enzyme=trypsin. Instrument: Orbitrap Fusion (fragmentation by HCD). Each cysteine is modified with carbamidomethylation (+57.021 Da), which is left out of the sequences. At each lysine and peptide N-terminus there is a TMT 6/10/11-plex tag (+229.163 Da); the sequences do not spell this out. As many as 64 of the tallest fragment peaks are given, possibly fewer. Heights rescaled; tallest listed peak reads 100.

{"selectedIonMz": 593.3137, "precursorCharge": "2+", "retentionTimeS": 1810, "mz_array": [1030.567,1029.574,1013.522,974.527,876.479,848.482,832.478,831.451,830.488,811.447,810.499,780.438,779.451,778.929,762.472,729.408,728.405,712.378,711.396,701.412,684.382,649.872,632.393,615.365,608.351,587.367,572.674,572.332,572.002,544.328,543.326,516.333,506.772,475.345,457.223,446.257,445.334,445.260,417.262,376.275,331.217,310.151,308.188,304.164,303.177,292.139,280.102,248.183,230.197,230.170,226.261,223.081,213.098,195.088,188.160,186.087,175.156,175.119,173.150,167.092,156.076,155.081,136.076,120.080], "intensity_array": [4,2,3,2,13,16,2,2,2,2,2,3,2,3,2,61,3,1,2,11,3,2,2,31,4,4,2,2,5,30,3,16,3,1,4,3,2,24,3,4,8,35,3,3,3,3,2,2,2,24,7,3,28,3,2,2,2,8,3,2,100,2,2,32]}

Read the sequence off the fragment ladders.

The neutral mass is 1184.613 Da for the 2+ precursor at m/z 593.3137.

y series, reading in from the C-terminus, initial value water plus a proton (19.018):
y1 156.076: +137.058 = H
y2 213.098: +57.022 = G
y3 310.151: +97.053 = P
y4 457.223: +147.072 = F
The last y ion falls 728.40 short of MH+, which corresponds to a gap, left open

Series: b; read from: N-terminus; start: a proton (1.007):
b1 331.217: +330.210 = T with the terminal +229.16
b2 445.260: +114.043 = N
b3 544.328: +99.068 = V
b4 615.365: +71.037 = A
b5 729.408: +114.043 = N
b6 876.479: +147.071 = F
From the last b ion to the whole peptide (MH+ - H2O): 291.13 = a gap, perhaps Q + Y

With a calculated mass of 1184.614 Da, TNVANFPGH is the matched peptide.

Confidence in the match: confident
Fragment assignments: [(156.076, "y1"), (213.098, "y2"), (310.151, "y3"), (457.223, "y4"), (331.217, "b1"), (445.260, "b2"), (544.328, "b3"), (615.365, "b4"), (729.408, "b5"), (876.479, "b6"), (195.088, "y2-18"), (292.139, "y3-18"), (711.396, "b5-18"), (712.378, "b5-17"), (1013.522, "b8-17"), (417.262, "a2"), (516.333, "a3"), (587.367, "a4"), (701.412, "a5"), (848.482, "a6"), (155.081, "PG internal"), (186.087, "AN internal"), (120.080, "immonium F"), (230.170, "cleaved tag")]